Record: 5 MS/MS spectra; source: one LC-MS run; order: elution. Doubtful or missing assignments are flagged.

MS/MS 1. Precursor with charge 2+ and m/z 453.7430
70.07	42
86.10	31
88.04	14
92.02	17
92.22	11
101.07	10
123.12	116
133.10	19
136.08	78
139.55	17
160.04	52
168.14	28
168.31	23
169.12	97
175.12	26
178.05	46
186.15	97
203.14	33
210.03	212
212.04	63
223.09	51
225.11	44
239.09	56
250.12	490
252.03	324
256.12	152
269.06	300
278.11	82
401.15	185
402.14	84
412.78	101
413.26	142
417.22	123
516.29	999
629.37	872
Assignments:
175.12	y1
417.22	y3
516.29	y4
629.37	y5
278.11	b2
250.12	a2
86.10	imm(L/I)
101.07	imm(Q)
136.08	imm(Y)
Sequence: NYIVQNR (tentative, 60%) / something unlisted (tentative, 40%)

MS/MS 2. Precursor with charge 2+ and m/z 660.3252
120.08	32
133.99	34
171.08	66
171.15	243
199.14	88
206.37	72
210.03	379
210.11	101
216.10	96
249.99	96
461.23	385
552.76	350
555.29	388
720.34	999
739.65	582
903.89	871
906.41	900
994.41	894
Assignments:
461.23	y4
720.34	y6
906.41	y7
199.14	b2
171.15	a2
Sequence: VVNTWC[Carbamidomethyl]VANEK (good, 85%) / something unlisted (speculative, 15%)

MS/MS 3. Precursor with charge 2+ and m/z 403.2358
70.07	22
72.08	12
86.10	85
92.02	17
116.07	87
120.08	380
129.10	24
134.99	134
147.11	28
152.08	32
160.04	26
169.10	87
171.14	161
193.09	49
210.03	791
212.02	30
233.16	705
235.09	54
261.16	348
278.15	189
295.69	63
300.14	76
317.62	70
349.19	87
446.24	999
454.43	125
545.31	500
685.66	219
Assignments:
147.11	y1
278.15	y2
349.19	y3
446.24	y4
545.31	y5
261.16	b2
129.10	y1-H2O
233.16	a2
169.10	int PA
300.14	int PAM
70.07	imm(P)
72.08	imm(V)
86.10	imm(L/I)
120.08	imm(F)
Sequence: FLVPAMK (good, 85%) / something unlisted (speculative, 15%)

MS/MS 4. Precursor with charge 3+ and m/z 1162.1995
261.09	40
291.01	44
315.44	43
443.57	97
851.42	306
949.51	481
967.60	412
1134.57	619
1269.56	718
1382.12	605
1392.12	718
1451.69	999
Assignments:
949.51	y9
1134.57	y11
1451.69	y14
261.09	b2
1382.12	y27-NH3 2+
Sequence: MEITETGWPSKGDENETGASTENAAAYNGNLVK (tentative, 60%) / something unlisted (tentative, 40%)

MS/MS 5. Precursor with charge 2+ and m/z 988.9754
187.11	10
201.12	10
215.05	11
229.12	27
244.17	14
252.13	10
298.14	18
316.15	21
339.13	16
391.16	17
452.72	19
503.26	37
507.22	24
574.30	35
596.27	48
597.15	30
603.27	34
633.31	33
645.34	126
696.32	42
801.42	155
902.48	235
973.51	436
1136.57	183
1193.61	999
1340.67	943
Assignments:
244.17	y2
503.26	y5
574.30	y6
645.34	y7
801.42	y9
902.48	y10
973.51	y11
1136.57	y12
1193.61	y13
1340.67	y14
229.12	b2
316.15	b3
298.14	b3-H2O
201.12	a2
Sequence: VESASYFGYATGVAAGMAPK (firm, 99%)

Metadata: Peptides were produced with trypsin as the protease. Instrument for these spectra: Q Exactive.